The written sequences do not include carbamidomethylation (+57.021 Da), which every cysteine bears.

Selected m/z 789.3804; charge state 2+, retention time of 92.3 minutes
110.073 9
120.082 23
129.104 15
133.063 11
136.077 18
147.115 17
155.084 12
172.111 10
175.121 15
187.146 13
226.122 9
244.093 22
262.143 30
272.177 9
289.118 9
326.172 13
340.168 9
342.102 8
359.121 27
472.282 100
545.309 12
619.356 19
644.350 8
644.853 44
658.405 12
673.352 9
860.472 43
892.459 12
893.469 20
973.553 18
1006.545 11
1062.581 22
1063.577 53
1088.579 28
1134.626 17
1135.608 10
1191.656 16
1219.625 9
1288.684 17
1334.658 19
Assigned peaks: {"y(1) +R": 175.121, "y(4) +EQL": 545.309, "y(5) +I": 658.405, "y(7) +AM": 860.472, "y(8) +I": 973.553, "y(9) +D": 1088.579, "y(10) +M": 1219.625, "y(11) +D": 1334.658, "b(2) +DQ": 244.093, "b(3) +D": 359.121, "b(3)-NH3": 342.102}
Match: DQDMDIAMIEQLR 99%
Elemental formula: C64H108N18O24S2
Monoisotopic mass: 1576.7225 Da
Precursor error: +15.0 ppm
Intensity explained: 27%
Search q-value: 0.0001
Protein match: Leucine-rich repeat and calponin homology domain-containing protein 1 (LRCH1, Q9Y2L9)
Observed mass: 1576.746 Da

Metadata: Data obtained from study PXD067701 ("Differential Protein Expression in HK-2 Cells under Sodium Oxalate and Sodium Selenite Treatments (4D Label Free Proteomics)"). Biological source: Homo sapiens. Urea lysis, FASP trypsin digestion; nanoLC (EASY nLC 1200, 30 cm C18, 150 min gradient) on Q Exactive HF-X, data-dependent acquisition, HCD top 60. Conditions of this sample: strain: HK-2; material: cells. The proteins were cleaved with trypsin. Peptide fragmentation: HCD.